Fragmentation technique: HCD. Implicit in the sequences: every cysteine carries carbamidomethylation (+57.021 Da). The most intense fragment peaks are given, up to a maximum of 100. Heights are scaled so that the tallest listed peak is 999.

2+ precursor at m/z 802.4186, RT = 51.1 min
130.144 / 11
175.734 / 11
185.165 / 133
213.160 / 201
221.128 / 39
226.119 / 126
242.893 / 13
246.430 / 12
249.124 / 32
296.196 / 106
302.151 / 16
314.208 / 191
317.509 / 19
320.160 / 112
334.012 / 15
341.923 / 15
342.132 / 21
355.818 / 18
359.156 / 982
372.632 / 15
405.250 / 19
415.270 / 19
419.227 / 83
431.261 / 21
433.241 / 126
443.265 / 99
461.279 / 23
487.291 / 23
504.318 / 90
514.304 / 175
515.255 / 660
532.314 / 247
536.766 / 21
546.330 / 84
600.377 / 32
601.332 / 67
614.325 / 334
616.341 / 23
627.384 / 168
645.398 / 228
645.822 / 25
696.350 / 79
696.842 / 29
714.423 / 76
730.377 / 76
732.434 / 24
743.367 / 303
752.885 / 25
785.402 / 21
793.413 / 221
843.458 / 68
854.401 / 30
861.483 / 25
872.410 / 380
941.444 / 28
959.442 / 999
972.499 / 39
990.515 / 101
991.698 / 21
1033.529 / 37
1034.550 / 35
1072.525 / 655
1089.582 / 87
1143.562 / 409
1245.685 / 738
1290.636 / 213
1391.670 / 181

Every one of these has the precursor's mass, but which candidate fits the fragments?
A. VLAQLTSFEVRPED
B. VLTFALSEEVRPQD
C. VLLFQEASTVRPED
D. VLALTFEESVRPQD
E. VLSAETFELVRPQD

Candidate B, VLTFALSEEVRPQD. Number of matched b and y ions: 4 for A, 23 for B, 4 for C, 12 for D and 10 for E.

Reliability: very strong
Peaks accounted for:
185.165,a2
213.160,b2
221.128,int(TF-CO)
226.119,int(PQ)
249.124,int(TF)
296.196,b3-H2O
302.151,int(TFA-H2O)
314.208,b3
320.160,int(TFA)
342.132,y3-NH3
359.156,y3
419.227,int(FALS)
443.265,b4-H2O
461.279,b4
504.318,a5
514.304,b5-H2O
515.255,y4
532.314,b5
536.766,y9 2+
614.325,y5
627.384,b6-H2O
645.398,b6
645.822,y11 2+
696.350,y12 2+
714.423,b7-H2O
732.434,b7
743.367,y6
752.885,y13 2+
793.413,p-H2O 2+
843.458,b8-H2O
854.401,y7-H2O
872.410,y7
959.442,y8
972.499,b9-H2O
990.515,b9
1072.525,y9
1089.582,b10
1143.562,y10
1245.685,b11
1290.636,y11
1391.670,y12